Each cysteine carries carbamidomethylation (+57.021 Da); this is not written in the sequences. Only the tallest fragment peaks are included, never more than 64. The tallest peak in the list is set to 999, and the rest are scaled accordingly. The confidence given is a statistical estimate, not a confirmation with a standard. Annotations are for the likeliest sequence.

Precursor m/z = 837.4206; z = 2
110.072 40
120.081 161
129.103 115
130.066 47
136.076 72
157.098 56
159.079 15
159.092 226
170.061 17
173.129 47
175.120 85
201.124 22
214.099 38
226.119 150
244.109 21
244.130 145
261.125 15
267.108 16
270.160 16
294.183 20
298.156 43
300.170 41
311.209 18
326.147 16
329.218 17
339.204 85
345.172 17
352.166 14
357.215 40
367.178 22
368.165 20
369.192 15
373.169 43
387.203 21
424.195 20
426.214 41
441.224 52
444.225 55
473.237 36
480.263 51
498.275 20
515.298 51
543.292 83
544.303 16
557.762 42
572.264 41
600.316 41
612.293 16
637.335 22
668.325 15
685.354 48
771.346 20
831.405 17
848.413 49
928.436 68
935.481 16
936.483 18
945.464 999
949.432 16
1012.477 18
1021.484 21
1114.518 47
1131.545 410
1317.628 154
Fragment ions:
immonium H 110.072
a2 129.103
immonium Y 136.076
b2 157.098
immonium W 159.092
int SL-CO 173.129
y1 175.120
int SL 201.124
b3-H2O 226.119
b3 244.130
int PY 261.125
int HE 267.108
int LW 300.170
a4 329.218
b4-H2O 339.204
int WW-CO 345.172
b4 357.215
int SLW-H2O 369.192
int WW 373.169
int SLW 387.203
y3-NH3 424.195
y3 441.224
y7^2 473.237
a5 515.298
b5 543.292
y8-NH3^2 557.762
y4 572.264
y5-NH3 668.325
y5 685.354
y6 848.413
y7-NH3 928.436
y7 945.464
y8-NH3 1114.518
y8 1131.545
y9 1317.628
Candidate: GVSLWWPYLMHER 99%
Mods: none | Formula: C80H112N20O18S | Explained intensity: 80% | Cleavages seen: 10 of 12 | Species: Homo sapiens | Neutral mass: 1672.827 Da

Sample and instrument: Taxon: Homo sapiens. Spectra were acquired by HCD fragmentation.